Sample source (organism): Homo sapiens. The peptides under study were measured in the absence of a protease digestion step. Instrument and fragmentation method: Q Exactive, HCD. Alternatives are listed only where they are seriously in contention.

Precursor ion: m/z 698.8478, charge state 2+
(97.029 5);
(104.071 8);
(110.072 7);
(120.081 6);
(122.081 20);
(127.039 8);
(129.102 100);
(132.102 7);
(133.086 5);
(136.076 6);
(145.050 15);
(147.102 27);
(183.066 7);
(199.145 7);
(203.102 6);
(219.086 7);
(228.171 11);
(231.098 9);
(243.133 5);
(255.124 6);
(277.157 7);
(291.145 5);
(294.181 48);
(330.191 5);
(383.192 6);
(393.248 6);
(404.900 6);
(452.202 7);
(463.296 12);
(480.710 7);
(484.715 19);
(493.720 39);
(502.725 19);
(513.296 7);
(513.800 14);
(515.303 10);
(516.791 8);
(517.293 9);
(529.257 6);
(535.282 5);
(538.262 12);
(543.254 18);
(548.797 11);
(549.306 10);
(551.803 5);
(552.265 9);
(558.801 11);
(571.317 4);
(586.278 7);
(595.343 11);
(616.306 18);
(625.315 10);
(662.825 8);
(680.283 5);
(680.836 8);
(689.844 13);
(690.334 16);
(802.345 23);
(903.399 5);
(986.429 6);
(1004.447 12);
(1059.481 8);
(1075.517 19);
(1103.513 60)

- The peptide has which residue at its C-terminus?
  Phenylalanine, written F.

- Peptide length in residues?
  Residues: 11.

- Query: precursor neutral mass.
  Multiplying (m/z − 1.00728) by 2 gives a neutral mass of 1395.681 Da.

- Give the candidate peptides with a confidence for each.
  REYHTDTTVKF 0.99

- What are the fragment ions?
  294.181 y2; 393.248 y3; 595.343 y5; 586.278 b4; 802.345 b6; 903.399 b7; 452.202 b7²⁺; 1004.447 b8; 502.725 b8²⁺; 1103.513 b9; 552.265 b9²⁺; 616.306 b10²⁺; 277.157 y2-NH3; 986.429 b8-H2O; 493.720 b8-H2O²⁺; 543.254 b9-H2O²⁺; 1075.517 a9; 689.844 p-H2O²⁺; 690.334 p-NH3²⁺; 203.102 internal TT; 228.171 internal VK; 110.072 imm H; 120.081 imm F; 136.076 imm Y